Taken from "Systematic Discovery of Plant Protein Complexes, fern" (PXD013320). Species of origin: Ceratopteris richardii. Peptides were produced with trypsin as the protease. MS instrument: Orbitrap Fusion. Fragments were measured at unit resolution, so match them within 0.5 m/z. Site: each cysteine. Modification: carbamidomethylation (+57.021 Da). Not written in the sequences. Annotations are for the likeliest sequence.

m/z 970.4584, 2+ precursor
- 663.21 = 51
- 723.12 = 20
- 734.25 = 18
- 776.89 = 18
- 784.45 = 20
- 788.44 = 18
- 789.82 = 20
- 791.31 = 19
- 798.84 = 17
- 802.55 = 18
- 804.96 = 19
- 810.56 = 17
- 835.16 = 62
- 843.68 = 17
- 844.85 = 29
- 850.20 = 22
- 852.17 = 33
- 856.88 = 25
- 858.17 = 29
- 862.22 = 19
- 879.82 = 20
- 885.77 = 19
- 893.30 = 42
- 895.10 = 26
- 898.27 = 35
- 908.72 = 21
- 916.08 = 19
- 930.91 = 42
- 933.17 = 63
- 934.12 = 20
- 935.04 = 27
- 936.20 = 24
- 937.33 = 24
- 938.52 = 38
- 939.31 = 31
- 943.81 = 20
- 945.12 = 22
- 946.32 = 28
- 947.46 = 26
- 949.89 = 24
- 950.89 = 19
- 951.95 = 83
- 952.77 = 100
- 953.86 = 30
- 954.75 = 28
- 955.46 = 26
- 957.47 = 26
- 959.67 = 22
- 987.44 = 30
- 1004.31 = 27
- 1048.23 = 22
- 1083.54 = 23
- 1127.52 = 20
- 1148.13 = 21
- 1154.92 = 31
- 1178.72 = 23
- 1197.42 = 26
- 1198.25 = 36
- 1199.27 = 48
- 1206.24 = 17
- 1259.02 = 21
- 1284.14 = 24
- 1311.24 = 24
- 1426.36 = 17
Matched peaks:
663.21,y6
734.25,y7
835.16,y8
1083.54,y10
1198.25,y11
1004.31,b8
1206.24,b10
Top hit: VTQWNLDFTTASEQGSR, 90%
Mods: none
Calculated monoisotopic mass: 1938.9072 Da
Error: -2.5 ppm
Explained intensity: 13%
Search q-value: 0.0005
Neutral mass: 1938.902 Da
Order not shown by the fragments: V1-L6, S12-R17